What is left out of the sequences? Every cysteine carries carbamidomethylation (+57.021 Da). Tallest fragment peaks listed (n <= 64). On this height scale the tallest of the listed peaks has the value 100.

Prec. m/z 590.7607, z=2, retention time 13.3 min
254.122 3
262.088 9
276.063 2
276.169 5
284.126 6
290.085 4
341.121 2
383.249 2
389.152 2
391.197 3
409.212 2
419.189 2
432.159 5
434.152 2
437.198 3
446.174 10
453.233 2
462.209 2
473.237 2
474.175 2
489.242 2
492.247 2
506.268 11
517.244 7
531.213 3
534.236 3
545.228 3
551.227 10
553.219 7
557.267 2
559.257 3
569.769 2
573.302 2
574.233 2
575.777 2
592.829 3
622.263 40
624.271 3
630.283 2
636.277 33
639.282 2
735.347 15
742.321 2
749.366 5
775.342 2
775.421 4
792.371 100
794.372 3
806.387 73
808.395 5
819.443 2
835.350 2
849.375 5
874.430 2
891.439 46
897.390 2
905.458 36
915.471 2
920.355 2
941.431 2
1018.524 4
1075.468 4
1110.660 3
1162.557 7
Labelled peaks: -
Candidates, best first: no reliable match
Neutral mass: 1179.507 Da

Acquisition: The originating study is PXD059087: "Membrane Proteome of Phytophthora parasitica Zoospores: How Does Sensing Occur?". The origin of the sample is Phytophthora nicotianae. Sample details: material: zoospore flagella membrane fraction; time: zoospore stage; medium: V8 liquid medium, then 2% water agar for 7 days, zoospores released in water; extract: membrane-enriched (Mem-PER), SDS-PAGE gel band in-gel tryptic digest. Enzyme used for proteolysis: trypsin. Tandem mass spectra were obtained on timsTOF Pro.